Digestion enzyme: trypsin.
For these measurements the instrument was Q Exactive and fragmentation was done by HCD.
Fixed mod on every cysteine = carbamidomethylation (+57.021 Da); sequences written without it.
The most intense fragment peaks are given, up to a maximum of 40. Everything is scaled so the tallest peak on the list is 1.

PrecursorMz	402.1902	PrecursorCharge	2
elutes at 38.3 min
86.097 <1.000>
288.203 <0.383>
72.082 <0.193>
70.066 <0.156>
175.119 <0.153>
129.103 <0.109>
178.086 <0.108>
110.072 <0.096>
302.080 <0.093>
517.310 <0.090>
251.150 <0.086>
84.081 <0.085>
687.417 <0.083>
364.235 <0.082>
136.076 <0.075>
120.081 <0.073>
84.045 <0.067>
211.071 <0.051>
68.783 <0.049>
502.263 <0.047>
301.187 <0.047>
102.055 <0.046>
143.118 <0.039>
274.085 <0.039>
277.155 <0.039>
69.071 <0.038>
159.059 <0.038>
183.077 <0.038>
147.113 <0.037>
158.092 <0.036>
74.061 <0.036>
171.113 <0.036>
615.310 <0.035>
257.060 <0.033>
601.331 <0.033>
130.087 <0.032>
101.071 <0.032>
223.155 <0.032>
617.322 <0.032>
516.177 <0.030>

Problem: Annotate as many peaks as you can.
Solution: 175.119 [y1 +R]; 288.203 [y2 +I]; 183.077 [b2 +[Gln->pyro-Glu]-QA]; 516.177 [b5 +GEM[Oxidation]]; 158.092 [y1-NH3]; 84.045 [a1]; 86.097 [Imm-L/I]; 101.071 [Imm-Q]; 102.055 [Imm-E]

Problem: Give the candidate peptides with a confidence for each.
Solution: [Gln->pyro-Glu]-QAGEM[Oxidation]IR
Reliability: 0.90

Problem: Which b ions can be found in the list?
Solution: b2 and b5.

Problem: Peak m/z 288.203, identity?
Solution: m/z 288.203 is identified as y2, representing the last 2 residues (IR), charge 1+.

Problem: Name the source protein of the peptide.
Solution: Inositol monophosphatase 1 (Impa1, O55023, Mus musculus), residues 18 to 24.

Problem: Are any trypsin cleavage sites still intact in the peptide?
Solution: No.